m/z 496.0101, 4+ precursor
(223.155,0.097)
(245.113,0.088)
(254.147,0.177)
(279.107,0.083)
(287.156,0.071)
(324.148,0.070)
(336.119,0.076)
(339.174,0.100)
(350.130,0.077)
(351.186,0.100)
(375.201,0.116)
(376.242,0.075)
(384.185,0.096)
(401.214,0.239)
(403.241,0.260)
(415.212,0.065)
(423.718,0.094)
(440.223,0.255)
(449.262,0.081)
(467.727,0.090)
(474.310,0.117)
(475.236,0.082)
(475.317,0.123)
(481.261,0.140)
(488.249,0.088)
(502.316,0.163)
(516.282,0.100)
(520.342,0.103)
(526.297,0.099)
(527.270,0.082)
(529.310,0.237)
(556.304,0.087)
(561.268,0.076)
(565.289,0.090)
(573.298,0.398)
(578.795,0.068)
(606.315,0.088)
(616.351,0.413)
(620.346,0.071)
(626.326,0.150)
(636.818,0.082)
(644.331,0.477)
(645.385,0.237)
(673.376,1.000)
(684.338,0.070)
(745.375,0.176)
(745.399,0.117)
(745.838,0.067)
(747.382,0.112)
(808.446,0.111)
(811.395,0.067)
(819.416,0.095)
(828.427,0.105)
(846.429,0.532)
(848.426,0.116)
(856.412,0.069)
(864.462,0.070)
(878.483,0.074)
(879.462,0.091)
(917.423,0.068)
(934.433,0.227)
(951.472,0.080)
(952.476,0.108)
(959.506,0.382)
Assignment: FRVVNGYDAITTDKPER
Reliability: 99%
Also possible: none
Modifications: none
Intensity explained: 58%
Bond coverage: 12 of 16
Species: Flavobacterium johnsoniae
Precursor neutral mass: 1980.011 Da
Labelled peaks:
| m/z | ion |
|---|---|
| 336.12 | internal-GYD |
| 384.19 | y3-NH3 |
| 401.21 | y3 |
| 403.24 | b3 |
| 415.21 | y7-NH3++ |
| 423.72 | y7++ |
| 467.73 | b8-NH3++ |
| 502.32 | b4 |
| 529.31 | y4 |
| 573.30 | y10++ |
| 616.35 | b5 |
| 626.33 | y5-H2O |
| 644.33 | y5 |
| 645.39 | a6 |
| 673.38 | b6 |
| 745.38 | y6 |
| 819.42 | b7-NH3 |
| 828.43 | y7-H2O |
| 846.43 | y7 |
| 934.43 | b8-NH3 |
| 951.47 | b8 |
| 959.51 | y8 |

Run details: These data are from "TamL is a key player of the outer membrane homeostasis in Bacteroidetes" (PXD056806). The sample was obtained from Flavobacterium johnsoniae. Digestion: trypsin. Instrument: timsTOF Pro.